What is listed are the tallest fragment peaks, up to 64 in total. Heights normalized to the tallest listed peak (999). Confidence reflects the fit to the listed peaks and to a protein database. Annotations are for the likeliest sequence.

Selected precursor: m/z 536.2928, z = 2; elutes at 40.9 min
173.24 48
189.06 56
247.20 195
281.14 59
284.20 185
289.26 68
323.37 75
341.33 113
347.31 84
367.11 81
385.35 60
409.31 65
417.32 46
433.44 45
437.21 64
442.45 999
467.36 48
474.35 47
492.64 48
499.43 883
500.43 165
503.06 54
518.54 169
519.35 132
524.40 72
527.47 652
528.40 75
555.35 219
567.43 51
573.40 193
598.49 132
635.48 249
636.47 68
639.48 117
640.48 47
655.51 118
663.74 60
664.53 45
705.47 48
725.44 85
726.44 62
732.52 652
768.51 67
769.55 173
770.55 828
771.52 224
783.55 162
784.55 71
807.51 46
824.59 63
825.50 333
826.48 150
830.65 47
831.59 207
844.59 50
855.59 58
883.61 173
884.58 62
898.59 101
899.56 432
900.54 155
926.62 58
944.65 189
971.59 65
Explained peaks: {"499.43": "y4", "598.49": "y5", "655.51": "y6", "770.55": "y7", "883.61": "y8", "442.45": "y8++", "189.06": "b2", "417.32": "b4", "474.35": "b5", "573.40": "b6", "385.35": "y3-NH3", "284.20": "b3-H2O", "555.35": "b6-H2O", "527.47": "parent-H2O++", "500.43": "y4 isotope", "771.52": "y7 isotope", "884.58": "y8 isotope"}
Leading candidate: STLN(+0.98)GVPNLR
Match confidence: confident
Alternative assignments: none found
Modified residues: deamidation on N4
Monoisotopic mass: 1070.5720 Da
Precursor mass error: -0.9 ppm
Explained intensity: 48%
Bonds covered: 5 of 9
Protein: UDP-N-acetylglucosamine 1-carboxyvinyltransferase (murA, Q18CL1)
Organism: Clostridioides difficile
Neutral mass: 1070.571 Da

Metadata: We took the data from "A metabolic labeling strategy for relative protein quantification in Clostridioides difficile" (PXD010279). Derived from Clostridioides difficile 630. Cleaved with trypsin. Fragmentation was carried out by CID, with LTQ Orbitrap Velos as the instrument. Expect fragment mass errors of up to 0.5 m/z.